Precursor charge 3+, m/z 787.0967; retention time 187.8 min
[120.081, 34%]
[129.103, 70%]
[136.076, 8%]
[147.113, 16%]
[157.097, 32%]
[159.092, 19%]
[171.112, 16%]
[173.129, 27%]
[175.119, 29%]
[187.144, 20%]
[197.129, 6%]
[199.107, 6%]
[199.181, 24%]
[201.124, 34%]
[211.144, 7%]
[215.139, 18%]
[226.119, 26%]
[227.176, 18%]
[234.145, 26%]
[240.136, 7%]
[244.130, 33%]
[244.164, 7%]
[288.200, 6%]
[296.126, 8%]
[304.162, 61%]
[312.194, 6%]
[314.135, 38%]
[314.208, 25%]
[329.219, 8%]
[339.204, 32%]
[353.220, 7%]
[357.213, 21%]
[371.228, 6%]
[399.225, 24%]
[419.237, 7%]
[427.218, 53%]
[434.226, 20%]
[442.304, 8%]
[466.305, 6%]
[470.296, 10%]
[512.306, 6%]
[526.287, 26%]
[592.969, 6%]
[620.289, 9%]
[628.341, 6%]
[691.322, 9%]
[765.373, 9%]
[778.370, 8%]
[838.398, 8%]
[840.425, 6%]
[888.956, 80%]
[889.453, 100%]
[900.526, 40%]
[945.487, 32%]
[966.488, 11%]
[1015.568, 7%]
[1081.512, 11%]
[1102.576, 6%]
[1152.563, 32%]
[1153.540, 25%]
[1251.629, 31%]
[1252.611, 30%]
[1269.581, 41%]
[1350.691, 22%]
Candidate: GVSLLLPTDIVVADKFAADAESK
Confidence: 99%
Modifications: none | Molecular formula: C106H175N25O35 | Precursor mass error: +0.0 ppm | Explained intensity: 70% | Bonds covered: 17 of 22 | Precursor neutral mass: 2358.268 Da
Annotation: 147.113 y1, 234.145 y2, 434.226 y4, 620.289 y6, 691.322 y7, 838.398 y8, 966.488 y9, 1081.512 y10, 1152.563 y11, 1251.629 y12, 1350.691 y13, 840.425 y16(2+), 888.956 y17(2+), 945.487 y18(2+), 157.097 b2, 244.130 b3, 357.213 b4, 470.296 b5, 226.119 b3-18, 339.204 b4-18, 129.103 a2, 329.219 a4, 442.304 a5, 171.112 internal-VA, 173.129 internal-SL-28, 199.107 internal-PT, 199.181 internal-LL-28, 201.124 internal-SL, 211.144 internal-LP, 227.176 internal-LL, 296.126 internal-PTD-18, 312.194 internal-LPT, 314.135 internal-PTD, 314.208 internal-SLL, 427.218 internal-LPTD, 526.287 internal-PTDIV, 120.081 Imm-F, 889.453 y17(2+) 13C

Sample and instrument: Digest: trypsin. Data acquired on Q Exactive.